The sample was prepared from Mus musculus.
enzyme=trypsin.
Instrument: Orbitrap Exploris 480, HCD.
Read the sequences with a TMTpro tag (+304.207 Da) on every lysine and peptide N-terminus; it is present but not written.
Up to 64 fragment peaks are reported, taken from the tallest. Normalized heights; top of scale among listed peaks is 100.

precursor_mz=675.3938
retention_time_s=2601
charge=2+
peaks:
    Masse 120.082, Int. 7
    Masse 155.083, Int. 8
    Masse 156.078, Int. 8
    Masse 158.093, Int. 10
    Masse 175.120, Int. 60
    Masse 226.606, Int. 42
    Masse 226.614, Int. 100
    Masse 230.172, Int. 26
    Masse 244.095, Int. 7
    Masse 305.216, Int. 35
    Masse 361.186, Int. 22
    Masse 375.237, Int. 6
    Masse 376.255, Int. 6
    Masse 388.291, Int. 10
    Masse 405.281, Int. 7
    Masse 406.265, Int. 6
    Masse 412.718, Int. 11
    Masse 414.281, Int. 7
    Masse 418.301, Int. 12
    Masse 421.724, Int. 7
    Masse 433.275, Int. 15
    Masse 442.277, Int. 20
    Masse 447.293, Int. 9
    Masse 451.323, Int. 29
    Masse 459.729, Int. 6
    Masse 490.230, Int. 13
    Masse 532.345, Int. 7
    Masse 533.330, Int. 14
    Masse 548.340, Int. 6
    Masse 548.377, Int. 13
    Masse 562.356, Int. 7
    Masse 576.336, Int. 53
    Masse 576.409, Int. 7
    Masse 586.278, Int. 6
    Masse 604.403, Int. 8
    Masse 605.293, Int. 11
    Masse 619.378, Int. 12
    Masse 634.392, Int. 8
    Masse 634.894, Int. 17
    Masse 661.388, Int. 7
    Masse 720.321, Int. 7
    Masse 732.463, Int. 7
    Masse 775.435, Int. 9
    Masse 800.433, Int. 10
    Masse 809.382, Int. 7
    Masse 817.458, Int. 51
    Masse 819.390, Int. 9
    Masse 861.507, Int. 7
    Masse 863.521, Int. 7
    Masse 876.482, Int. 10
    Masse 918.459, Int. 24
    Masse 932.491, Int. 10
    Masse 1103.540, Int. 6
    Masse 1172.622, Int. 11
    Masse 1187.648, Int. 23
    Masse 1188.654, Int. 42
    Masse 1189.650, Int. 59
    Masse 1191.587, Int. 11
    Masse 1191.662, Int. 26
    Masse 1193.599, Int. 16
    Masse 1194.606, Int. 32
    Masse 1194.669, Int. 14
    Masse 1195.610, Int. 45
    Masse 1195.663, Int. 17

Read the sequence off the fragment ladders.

Charge 2+ and m/z 675.3938 put the neutral mass of the precursor at 1348.773 Da.

The y-ion series, read from the C-terminus, with a start of 19.018 (water plus a proton):
y1 175.120: +156.102 = R
y3 375.237: +200.117 = possibly L/I + S, or T + V
y ion 817.458: +442.221 = residues left unassigned
y ion 932.491: +115.033 = D
Gap from the last y ion to MH+: 417.29 = L/I with the terminal +304.21

b-ion series, N-terminus onward, starting at 1.007 (a proton):
b1 418.301: +417.294 = L/I with the terminal +304.21
b2 533.330: +115.029 = D
b3 661.388: +128.058 = Q
b4 775.435: +114.047 = N
b5 876.482: +101.047 = T

Across the two ladders, b 876.482 to the complement of y 375.237: 99.07 = V

So far the sequence reads LDQNTV[200.117]R, with masses in place of the unread parts. Each L may be isoleucine.

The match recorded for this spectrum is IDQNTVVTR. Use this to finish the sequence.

200.117 = VT (calculated 200.116)
The peptide's calculated mass is 1348.764 Da.

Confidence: 0.99
Ions assigned: 158.093 y(1)-NH3, 175.120 y(1), 305.216 cleaved tag, 375.237 y(3), 418.301 b(1), 533.330 b(2), 661.388 b(3), 775.435 b(4), 800.433 y(7)-NH3, 817.458 y(7), 876.482 b(5), 932.491 y(8)